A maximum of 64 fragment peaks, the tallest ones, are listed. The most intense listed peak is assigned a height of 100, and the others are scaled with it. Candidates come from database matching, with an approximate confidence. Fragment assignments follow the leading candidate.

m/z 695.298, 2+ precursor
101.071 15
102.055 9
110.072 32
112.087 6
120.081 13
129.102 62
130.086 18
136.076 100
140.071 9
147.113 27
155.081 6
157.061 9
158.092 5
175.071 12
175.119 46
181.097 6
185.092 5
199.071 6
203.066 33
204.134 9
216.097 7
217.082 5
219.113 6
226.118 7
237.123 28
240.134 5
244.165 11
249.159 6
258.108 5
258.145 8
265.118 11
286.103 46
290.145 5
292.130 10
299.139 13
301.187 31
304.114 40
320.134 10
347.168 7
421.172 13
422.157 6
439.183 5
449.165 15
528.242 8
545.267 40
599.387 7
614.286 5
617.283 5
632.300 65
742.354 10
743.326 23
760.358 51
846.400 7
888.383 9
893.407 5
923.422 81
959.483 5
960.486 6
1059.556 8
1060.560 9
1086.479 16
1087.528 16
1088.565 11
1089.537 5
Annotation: 175.119 y1 +R | 290.145 y2 +D | 347.168 y3 +G | 545.267 y5 +PT | 632.300 y6 +S | 760.358 y7 +Q | 923.422 y8 +Y | 1086.479 y9 +Y | 203.066 b2 +SD | 304.114 b3 +T | 158.092 y1-NH3 | 528.242 y5-NH3 | 614.286 y6-H2O | 742.354 y7-H2O | 743.326 y7-NH3 | 286.103 b3-H2O | 449.165 b4-H2O | 175.071 a2 | 185.092 int SP | 199.071 int DT-H2O | 216.097 int QS | 217.082 int DT | 237.123 int TY-CO | 265.118 int TY | 292.130 int YQ | 101.071 imm. Q | 112.087 imm. R-NH3 | 136.076 imm. Y
Assignment: SDTYYQSPTGDR 99%
Modifications: none
Formula: C58H84N16O24
Theoretical neutral mass: 1388.5844 Da
Bond coverage: 9 of 11
Protein: Methyl-CpG-binding domain protein 1 (MBD1, Q9UIS9)
Species: Homo sapiens
Precursor neutral mass: 1388.581 Da
Residues whose order the peaks leave open: S1-D2, P8-T9

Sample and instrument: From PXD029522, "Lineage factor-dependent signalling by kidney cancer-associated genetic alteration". Species of origin: Homo sapiens. Sample details: material: cells; health: clear cell renal cell carcinoma; treatment: anti-PAX8 pull-down. Enzyme: trypsin. Spectra were acquired by HCD fragmentation; the instrument was Q Exactive.